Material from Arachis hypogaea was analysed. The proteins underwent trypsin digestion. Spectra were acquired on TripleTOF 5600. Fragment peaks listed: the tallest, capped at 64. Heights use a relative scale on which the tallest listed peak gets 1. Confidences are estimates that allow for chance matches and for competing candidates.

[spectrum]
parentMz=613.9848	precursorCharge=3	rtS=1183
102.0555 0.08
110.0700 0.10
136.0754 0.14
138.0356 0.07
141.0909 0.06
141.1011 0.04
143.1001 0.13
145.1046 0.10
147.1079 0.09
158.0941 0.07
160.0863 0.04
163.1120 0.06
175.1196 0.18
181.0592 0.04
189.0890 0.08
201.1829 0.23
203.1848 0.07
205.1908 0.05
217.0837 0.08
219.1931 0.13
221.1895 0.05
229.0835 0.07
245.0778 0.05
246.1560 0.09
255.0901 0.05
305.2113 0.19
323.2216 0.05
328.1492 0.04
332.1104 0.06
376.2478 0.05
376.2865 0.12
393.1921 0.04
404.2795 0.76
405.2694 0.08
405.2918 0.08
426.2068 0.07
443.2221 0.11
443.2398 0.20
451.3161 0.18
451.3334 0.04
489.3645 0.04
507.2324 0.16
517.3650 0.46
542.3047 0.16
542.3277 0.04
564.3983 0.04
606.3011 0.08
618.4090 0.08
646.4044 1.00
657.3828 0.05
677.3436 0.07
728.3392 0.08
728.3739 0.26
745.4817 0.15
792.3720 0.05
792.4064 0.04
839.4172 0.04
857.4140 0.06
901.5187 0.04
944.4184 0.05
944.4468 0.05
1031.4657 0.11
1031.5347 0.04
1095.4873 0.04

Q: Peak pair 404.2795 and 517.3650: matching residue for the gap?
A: With a residue mass of 113.0841, leucine or isoleucine (L/I) matches the gap of 113.0855.

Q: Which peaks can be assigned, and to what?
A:
- y1 +R, 175.1196
- y2 +A, 246.1560
- y3 +M[Oxidation], 393.1921
- y4 +N, 507.2324
- y5 +V, 606.3011
- y6 +A, 677.3436
- y7 +D, 792.3720
- y10 +SSE, 1095.4873
- b1 +[iTRAQ8plex]-V, 404.2795
- b2 +L, 517.3650
- b3 +E, 646.4044
- b4 +V, 745.4817
- y1-NH3, 158.0941
- y4-CH4SO, 443.2398
- y5-CH4SO, 542.3047
- y7-CH4SO, 728.3739
- y8-CH4SO, 857.4140
- y9-CH4SO, 944.4468
- b6-H2O, 901.5187
- a1, 376.2865
- a2, 489.3645
- a3, 618.4090
- internal SE-CO, 189.0890
- internal SE, 217.0837
- internal ED, 245.0778
- internal SED, 332.1104
- Imm-E, 102.0555
- cleaved tag, 305.2113

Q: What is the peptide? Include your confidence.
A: [iTRAQ8plex]-VLEVSSEDAVNM[Oxidation]AR
Conf.: 0.99
Other candidates: none in contention